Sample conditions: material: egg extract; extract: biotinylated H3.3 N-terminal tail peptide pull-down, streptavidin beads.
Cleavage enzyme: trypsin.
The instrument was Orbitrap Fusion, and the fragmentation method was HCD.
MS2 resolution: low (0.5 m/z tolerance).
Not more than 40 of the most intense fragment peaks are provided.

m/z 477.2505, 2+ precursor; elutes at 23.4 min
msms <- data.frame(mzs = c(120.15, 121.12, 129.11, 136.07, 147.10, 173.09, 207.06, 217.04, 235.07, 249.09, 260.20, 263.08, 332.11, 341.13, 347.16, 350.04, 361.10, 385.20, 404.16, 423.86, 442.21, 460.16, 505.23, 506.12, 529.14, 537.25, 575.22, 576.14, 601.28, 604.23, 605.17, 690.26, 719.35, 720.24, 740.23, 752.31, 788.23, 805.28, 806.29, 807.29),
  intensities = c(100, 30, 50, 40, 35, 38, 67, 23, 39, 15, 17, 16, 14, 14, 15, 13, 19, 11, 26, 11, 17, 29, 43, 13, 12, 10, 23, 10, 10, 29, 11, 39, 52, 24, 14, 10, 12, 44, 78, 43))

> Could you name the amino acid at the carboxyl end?
K = lysine.

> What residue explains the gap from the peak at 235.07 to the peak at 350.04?
Observed 114.97, residue mass 115.03, matched to aspartate (D).

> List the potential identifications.
#1 FSDVTGSIK (firm, 99%)

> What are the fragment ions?
ion	m/z
y1	147.10
y2	260.20
y3	347.16
y4	404.16
y5	505.23
y6	604.23
y7	719.35
y8	806.29
b2	235.07
b3	350.04
y1-H2O	129.11
b2-H2O	217.04
b3-H2O	332.11
a2	207.06
y5 iso1	506.12
y6 iso1	605.17
y7 iso1	720.24